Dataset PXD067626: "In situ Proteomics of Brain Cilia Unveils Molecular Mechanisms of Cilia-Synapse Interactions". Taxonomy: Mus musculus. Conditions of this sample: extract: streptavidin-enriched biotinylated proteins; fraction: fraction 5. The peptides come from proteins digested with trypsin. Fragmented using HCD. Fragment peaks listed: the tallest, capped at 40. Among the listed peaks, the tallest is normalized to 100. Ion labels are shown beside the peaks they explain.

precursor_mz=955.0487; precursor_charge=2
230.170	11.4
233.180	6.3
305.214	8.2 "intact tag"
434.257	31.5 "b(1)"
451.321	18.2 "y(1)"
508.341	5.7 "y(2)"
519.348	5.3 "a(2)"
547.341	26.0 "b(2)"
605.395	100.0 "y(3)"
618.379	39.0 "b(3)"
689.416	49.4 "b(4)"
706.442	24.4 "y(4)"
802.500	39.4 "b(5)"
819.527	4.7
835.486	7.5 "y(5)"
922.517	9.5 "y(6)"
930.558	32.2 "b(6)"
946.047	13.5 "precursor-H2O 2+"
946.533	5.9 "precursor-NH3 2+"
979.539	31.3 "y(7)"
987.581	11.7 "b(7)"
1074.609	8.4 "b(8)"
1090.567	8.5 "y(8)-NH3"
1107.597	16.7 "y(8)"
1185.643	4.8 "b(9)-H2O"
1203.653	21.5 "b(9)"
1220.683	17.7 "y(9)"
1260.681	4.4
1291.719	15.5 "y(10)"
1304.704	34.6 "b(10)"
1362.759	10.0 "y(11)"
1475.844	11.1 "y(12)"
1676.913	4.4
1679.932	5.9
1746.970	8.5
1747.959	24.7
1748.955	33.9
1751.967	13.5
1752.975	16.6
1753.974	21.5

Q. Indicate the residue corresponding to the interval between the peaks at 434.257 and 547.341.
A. Between the peaks lies a gap of 113.084, matching leucine or isoleucine (L/I), for which the residue mass is 113.084.

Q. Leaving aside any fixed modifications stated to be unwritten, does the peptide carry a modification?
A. Yes, report a TMTpro tag on the N-terminus and a TMTpro tag on K13.

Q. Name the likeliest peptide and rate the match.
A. {"(tmtpro)-ELAALQGSETPGK(tmtpro)": "confident"}